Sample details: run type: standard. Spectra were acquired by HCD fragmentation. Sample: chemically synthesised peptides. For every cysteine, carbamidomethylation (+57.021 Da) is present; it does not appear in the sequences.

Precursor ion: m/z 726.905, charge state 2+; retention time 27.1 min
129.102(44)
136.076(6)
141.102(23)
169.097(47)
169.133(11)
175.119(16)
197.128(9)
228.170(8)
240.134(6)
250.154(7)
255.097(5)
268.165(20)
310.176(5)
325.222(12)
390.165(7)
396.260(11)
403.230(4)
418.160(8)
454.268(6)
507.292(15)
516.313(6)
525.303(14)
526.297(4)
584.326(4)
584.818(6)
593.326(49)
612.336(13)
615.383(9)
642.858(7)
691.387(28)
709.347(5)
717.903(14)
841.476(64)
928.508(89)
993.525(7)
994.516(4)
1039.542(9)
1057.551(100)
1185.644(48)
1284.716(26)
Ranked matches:
* APVKESPEVLVER (almost certain)
Modifications: none; Matched intensity: 87%
Explained peaks: 1057.551 y9, 928.508 y8, 841.476 y7, 593.326 y10²⁺, 1185.644 y10, 169.097 b2, 691.387 y12²⁺, 1284.716 y11, 141.102 a2, 268.165 b3, 175.119 y1, 507.292 b5-H2O, 525.303 b5, 717.903 prec-H2O²⁺, 612.336 b6, 325.222 int. PVK, 396.260 b4, 169.133 int. PV-CO, 1039.542 y9-H2O, 197.128 int. PV, 615.383 y5, 228.170 int. VK, 250.154 b3-H2O, 642.858 y11²⁺, 516.313 y4, 454.268 int. PVKE, 584.818 y10-NH3²⁺, 584.326 y10-H2O²⁺, 403.230 y3